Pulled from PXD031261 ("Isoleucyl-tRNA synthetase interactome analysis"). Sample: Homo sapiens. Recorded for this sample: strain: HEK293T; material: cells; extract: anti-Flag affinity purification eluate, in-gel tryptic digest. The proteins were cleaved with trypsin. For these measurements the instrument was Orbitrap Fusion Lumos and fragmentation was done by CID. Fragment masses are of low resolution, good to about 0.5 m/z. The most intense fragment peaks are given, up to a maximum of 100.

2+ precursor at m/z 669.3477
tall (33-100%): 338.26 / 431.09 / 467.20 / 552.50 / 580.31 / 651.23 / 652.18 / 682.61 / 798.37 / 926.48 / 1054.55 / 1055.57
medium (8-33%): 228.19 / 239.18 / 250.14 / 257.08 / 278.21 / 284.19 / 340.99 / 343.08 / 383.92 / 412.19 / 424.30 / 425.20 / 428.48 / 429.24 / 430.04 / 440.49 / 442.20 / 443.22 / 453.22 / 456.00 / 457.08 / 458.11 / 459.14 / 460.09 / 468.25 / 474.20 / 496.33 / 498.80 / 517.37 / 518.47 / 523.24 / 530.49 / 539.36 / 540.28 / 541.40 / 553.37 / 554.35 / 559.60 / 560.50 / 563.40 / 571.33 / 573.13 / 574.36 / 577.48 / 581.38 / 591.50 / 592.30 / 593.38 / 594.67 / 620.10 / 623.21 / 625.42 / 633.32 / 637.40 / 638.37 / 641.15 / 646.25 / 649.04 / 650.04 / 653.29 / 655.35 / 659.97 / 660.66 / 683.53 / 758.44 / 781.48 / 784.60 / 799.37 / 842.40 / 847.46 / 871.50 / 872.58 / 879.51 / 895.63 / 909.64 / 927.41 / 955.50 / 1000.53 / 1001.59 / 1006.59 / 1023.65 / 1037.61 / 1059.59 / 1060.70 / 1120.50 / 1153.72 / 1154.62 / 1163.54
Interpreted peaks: 338.26: y2+ +YR; 467.20: y3+ +E; 580.31: y4+ +L; 798.37: y5+ +W[Dioxidation]; 926.48: y6+ +Q; 1054.55: y7+ +Q; 1153.72: y8+ +V; 577.48: y8++; 284.19: b3+ +AIV; 540.28: b5+ +QQ; 758.44: b6+ +W[Dioxidation]; 871.50: b7+ +L; 1000.53: b8+ +E; 1163.54: b9+ +Y; 660.66: parent-H2O++; 468.25: y3+ isotope; 581.38: y4+ isotope; 799.37: y5+ isotope; 927.41: y6+ isotope; 1055.57: y7+ isotope; 1154.62: y8+ isotope
Matches:
- AIVQQW[Dioxidation]LEYR (90%)
Elemental formula: C61H92N16O18; Calculated monoisotopic mass: 1336.6775 Da; Error: +2.5 ppm; Bond coverage: 8 of 9; Order taken from the database: A1-I2